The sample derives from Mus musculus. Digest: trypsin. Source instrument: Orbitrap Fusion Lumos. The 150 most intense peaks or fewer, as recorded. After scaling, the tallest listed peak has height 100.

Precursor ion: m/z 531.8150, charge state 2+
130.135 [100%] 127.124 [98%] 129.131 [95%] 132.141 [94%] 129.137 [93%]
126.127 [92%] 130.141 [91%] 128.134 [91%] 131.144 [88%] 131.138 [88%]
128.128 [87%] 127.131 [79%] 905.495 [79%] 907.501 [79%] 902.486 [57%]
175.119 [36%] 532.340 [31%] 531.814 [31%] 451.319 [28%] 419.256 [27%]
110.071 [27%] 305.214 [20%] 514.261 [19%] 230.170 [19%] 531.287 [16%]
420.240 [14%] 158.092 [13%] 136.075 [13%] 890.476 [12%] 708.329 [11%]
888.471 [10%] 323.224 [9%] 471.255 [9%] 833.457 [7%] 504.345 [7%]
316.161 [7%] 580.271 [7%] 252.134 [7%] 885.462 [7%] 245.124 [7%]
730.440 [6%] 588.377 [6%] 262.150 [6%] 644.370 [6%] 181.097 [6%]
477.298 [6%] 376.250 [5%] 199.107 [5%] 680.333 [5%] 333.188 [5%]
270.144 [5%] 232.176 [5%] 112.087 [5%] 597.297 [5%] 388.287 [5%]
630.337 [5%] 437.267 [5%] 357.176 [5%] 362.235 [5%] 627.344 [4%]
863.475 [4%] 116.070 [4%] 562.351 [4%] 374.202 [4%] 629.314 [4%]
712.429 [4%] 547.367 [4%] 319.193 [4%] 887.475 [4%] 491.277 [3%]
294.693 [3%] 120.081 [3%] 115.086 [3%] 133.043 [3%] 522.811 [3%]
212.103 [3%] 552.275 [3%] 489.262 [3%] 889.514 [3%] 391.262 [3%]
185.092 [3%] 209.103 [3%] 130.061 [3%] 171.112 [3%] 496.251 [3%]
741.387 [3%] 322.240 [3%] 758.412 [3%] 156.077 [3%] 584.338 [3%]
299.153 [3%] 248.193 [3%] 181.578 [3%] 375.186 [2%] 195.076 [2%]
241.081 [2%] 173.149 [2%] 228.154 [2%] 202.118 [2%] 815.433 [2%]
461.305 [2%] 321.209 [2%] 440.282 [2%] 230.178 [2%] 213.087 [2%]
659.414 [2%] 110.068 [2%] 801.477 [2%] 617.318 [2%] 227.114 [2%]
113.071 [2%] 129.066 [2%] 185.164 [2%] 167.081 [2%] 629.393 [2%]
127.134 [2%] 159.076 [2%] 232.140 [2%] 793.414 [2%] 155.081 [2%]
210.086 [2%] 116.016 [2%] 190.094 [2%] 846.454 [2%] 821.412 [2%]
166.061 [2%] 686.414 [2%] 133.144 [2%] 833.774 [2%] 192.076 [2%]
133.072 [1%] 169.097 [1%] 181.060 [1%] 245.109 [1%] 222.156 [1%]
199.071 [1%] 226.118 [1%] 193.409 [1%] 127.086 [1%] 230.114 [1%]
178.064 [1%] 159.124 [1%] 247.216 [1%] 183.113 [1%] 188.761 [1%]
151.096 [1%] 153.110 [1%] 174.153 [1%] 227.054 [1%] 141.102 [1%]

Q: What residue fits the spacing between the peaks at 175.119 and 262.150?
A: They sit 87.031 apart, and that matches serine (S) (residue mass 87.032).

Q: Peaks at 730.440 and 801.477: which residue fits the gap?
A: It works out to 71.037, which fits alanine (A) (residue mass 71.037).

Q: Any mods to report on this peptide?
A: Yes (a TMTpro tag on the N-terminus).

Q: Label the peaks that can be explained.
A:
immonium R-NH3: 112.087
tag reporter: 126.127
tag reporter: 127.124
tag reporter: 127.131
tag reporter: 127.134
tag reporter: 128.128
tag reporter: 128.134
tag reporter: 129.131
tag reporter: 129.137
tag reporter: 130.135
tag reporter: 130.141
tag reporter: 131.138
tag reporter: 131.144
tag reporter: 132.141
tag reporter: 133.144
y1-NH3: 158.092
y1: 175.119
y2-NH3: 245.124
internal PTA-H2O: 252.134
y2: 262.150
internal PTA: 270.144
intact tag: 305.214
y3-NH3: 316.161
y3: 333.188
internal PTAS: 357.176
a1: 391.262
b1: 419.256
a2: 504.345
y5-NH3: 514.261
prec-H2O^2: 522.811
prec^2: 531.814
y6-NH3: 627.344
b3: 629.393
y6: 644.370
b4-H2O: 712.429
b4: 730.440
b5: 801.477

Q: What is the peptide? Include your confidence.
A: [+304.2071]-NLPTASR [probable]

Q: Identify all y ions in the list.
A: y1, y2, y3 and y6.

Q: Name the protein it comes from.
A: RAD50-interacting protein 1 (Rint1, Q8BZ36), residues 495 to 501.

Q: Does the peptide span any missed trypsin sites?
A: No missed sites.

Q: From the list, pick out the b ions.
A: b1, b3, b4 and b5.